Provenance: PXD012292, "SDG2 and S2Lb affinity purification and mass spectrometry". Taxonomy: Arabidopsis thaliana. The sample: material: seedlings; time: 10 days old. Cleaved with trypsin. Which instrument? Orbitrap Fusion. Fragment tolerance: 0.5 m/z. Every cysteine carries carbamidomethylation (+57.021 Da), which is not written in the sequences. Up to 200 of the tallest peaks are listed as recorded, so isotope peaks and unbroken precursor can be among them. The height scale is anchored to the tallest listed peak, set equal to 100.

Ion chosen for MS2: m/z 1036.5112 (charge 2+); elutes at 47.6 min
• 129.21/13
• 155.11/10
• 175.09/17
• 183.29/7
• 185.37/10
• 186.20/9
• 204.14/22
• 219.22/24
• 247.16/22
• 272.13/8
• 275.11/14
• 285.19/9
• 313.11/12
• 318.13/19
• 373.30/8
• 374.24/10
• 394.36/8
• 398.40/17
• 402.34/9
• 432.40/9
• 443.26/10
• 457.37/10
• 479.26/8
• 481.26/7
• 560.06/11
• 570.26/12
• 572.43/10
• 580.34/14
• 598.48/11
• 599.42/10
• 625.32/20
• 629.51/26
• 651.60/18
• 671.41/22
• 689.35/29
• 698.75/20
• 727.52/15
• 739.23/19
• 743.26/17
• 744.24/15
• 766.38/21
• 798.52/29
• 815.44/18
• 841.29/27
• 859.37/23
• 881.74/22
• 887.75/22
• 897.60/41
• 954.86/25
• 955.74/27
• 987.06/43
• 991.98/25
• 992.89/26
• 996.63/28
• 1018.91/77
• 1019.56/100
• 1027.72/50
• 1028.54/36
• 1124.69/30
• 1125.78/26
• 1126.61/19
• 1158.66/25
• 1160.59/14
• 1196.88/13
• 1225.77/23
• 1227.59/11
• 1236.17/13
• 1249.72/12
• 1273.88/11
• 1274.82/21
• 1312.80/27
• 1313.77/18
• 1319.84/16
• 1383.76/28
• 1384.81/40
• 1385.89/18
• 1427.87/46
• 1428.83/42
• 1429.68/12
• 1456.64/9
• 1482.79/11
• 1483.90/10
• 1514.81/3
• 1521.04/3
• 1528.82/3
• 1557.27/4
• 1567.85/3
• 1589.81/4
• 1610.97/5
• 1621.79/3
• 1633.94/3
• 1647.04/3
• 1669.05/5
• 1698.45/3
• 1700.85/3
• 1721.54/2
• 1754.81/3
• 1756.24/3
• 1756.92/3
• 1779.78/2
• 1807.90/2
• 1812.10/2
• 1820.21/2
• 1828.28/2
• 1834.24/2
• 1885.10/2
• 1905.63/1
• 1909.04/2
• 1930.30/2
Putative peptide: M[Oxidation]VASGQVASTGAVVM[Oxidation]NYVQK (firm)
Modified residues: oxidation on M1 and oxidation on M15
Mass error: +0.0 ppm
Matched intensity: 31%
Bond coverage: 13 of 19
Neutral mass: 2071.008 Da
Residues whose order the peaks leave open: M1-V2, S4-G5, G11-A12, N16-Y17, V18-K20
Explained peaks: 129.21 y1-H2O, 219.22 a2, 247.16 b2, 318.13 b3, 374.24 y3, 572.43 b6-H2O, 651.60 y5, 671.41 b7-H2O, 689.35 b7, 798.52 y6, 897.60 y7, 996.63 y8, 1027.72 precursor-H2O 2+, 1124.69 y10, 1125.78 y10 isotope, 1158.66 b13-NH3, 1225.77 y11, 1274.82 b14, 1312.80 y12, 1313.77 y12 isotope, 1383.76 y13, 1482.79 y14, 1483.90 y14 isotope, 1610.97 y15, 1807.90 y18-H2O, 1909.04 b19-NH3